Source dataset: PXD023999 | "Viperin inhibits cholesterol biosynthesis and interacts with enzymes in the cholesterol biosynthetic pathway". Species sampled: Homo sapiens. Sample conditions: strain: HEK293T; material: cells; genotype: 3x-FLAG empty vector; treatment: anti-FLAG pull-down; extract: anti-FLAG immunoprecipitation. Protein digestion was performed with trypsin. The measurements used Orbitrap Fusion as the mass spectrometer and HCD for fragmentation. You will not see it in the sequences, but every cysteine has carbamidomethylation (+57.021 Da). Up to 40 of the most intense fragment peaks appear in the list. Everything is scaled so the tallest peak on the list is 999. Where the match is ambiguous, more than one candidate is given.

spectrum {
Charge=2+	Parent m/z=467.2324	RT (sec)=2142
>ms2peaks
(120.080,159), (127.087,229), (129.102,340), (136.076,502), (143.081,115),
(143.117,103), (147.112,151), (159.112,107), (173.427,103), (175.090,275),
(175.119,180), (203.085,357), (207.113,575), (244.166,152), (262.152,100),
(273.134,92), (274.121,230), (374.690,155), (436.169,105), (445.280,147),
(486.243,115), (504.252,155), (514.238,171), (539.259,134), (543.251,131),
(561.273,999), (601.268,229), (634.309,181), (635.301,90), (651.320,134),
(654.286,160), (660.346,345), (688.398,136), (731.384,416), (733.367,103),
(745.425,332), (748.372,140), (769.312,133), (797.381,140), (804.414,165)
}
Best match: MAAAAGGAASR (0.98)
Molecular formula: C36H64N14O13S; Monoisotopic mass: 932.4498 Da; Precursor error: +0.5 ppm; From protein: Homeobox protein goosecoid-2 (GSC2, O15499); Order not shown by the fragments: M1-A2, A4-A8
Marked peaks:
175.090 → a2
175.119 → y1
203.085 → b2
262.152 → y2
274.121 → b3
601.268 → b8
660.346 → y8
731.384 → y9